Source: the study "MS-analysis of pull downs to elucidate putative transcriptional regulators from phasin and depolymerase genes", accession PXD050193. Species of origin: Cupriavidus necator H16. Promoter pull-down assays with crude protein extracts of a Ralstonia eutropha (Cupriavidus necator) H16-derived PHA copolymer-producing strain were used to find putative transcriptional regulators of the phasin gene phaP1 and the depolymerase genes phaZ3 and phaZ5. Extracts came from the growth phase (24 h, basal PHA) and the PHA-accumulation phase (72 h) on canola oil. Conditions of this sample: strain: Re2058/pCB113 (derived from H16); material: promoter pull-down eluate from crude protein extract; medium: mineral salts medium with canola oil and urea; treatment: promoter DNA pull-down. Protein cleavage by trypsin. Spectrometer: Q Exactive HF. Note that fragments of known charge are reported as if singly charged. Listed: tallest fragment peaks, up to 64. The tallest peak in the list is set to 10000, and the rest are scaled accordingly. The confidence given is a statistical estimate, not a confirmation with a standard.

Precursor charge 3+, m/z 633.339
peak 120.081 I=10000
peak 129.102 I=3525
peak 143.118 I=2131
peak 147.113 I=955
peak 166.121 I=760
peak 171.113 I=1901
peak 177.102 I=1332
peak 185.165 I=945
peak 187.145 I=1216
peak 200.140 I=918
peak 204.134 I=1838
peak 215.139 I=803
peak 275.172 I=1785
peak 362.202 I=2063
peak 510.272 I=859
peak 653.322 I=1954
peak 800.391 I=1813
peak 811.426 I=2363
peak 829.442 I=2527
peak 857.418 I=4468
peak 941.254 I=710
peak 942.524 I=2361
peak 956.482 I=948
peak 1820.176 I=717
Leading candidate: AVAKGDSVTLVGFGSFSAGK [99%]
Modifications: none
Share of listed intensity explained: 89%
Cleavages seen: 10 of 19
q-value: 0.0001
Protein: DNA-binding protein HU family (hupB3, Q0K1U9)
Position in protein: 35-54
Labelled peaks: 120.081: immonium F; 857.418: y9; 129.102: y1-H2O; 829.442: b9; 811.426: b9-H2O; 942.524: b10; 143.118: a2; 362.202: y4; 653.322: y7; 171.113: b2; 204.134: y2; 800.391: y8; 275.172: y3; 187.145: int. TL-CO; 147.113: y1; 956.482: y10; 200.140: int. AK; 215.139: int. TL